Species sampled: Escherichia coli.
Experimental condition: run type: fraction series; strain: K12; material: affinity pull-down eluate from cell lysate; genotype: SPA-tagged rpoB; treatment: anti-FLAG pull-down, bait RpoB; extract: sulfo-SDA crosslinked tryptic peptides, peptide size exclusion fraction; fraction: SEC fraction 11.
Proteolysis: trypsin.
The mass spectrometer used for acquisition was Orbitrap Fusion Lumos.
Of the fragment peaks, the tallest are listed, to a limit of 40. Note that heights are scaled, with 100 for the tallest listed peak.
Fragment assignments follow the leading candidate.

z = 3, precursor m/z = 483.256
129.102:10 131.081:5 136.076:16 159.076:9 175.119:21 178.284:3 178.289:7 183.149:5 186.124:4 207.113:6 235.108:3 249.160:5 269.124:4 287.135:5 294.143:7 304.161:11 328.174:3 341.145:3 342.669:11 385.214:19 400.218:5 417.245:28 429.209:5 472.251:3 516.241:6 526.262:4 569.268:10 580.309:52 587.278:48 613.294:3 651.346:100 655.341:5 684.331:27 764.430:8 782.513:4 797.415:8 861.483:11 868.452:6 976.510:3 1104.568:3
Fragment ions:
* 175.119 = y1
* 304.161 = y2
* 417.245 = y3
* 580.309 = y4
* 651.346 = y5
* 764.430 = y6
* 861.483 = y7
* 976.510 = y8
* 1104.568 = y9
* 159.076 = b2
* 472.251 = b5
* 587.278 = b6
* 294.143 = b6++
* 684.331 = b7
* 342.669 = b7++
* 797.415 = b8
* 868.452 = b9
* 287.135 = y2-NH3
* 400.218 = y3-NH3
* 569.268 = b6-H2O
* 131.081 = a2
* 186.124 = int. GK
* 207.113 = int. AY-CO
* 235.108 = int. AY
* 341.145 = int. QDP
* 429.209 = int. GKQD
* 136.076 = Imm-Y
ID: ASGKQDPLAYLER, 0.99
Mods: none
Chemical formula: C63H102N18O21
Theoretical neutral mass: 1446.7467 Da
Backbone bonds with an ion: 10 of 12
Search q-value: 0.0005
Precursor neutral mass: 1446.746 Da
Stretches of unproven order: A1-S2, G3-K4